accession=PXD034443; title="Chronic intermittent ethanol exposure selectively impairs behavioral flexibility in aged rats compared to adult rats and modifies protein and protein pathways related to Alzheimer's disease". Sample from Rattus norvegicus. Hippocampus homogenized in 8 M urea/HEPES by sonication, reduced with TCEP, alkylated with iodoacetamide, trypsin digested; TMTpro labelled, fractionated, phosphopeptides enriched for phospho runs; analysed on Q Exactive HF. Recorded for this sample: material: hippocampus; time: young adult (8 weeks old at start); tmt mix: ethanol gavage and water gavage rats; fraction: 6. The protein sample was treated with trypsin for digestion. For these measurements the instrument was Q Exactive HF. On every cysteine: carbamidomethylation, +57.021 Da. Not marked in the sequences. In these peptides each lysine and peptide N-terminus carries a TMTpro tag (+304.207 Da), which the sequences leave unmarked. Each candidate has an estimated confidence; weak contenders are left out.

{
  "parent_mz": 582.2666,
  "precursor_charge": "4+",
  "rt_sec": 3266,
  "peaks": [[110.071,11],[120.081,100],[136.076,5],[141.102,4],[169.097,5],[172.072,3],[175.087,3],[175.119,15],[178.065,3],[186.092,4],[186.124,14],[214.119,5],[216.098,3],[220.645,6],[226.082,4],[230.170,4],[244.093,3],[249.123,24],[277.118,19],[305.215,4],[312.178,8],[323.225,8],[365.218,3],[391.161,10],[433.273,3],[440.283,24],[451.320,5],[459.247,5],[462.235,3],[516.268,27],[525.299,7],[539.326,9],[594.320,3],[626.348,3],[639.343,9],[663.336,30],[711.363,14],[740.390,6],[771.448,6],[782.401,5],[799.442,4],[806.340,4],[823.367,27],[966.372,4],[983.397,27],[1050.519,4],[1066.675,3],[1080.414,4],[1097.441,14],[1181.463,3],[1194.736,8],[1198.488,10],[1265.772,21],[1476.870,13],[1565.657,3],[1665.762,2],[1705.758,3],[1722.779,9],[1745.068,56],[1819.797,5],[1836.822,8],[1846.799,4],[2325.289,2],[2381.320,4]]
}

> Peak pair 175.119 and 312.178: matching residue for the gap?
Peak-to-peak difference 137.059; matches histidine (H), residue mass 137.059.

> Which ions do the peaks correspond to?
y1 +R 175.119
y2 +H 312.178
y3 +F 459.247
y4 +G 516.268
y5 +F 663.336
y6 +C 823.367
y7 +C 983.397
y8 +N 1097.441
y9 +T 1198.488
y6-NH3 806.340
y7-NH3 966.372
y8-NH3 1080.414
y9-NH3 1181.463
int NG 172.072
int NV-CO 186.124
int NV 214.119
int TN 216.098
int EN-H2O 226.082
int EN 244.093
imm H 110.071
imm F 120.081
imm Y 136.076
tag ion 305.215

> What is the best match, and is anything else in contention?
FENVNGYTNCCFGFHR (confidence 99%)